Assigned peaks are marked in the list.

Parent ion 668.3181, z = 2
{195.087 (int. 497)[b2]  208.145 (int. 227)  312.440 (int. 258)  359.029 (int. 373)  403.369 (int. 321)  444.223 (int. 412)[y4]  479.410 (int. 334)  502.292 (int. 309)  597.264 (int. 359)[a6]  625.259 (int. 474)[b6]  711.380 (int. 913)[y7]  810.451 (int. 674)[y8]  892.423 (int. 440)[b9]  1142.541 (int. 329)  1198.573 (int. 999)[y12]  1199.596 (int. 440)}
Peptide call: HGESDVPAVPGDR
ID confidence: highly likely
Modified residues: none; Error: +0.1 ppm; Intensity explained: 65%; Bonds covered: 5 of 12; Protein: Beta-xylosidase (xynB, A0A0D8FQZ2); Residues: 73-85; Species: Ferrimicrobium acidiphilum

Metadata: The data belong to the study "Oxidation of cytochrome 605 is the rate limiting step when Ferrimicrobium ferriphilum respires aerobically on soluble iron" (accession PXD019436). Biological source: Ferrimicrobium acidiphilum DSM 19497. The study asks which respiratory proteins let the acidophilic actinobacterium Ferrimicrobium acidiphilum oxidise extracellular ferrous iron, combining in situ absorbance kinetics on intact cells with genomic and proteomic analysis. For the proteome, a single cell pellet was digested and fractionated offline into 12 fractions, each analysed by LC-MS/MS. Conditions of this sample: strain: DSM 19497; material: cells. Digestion: trypsin. Spectra were acquired by HCD fragmentation; the instrument was Orbitrap Fusion.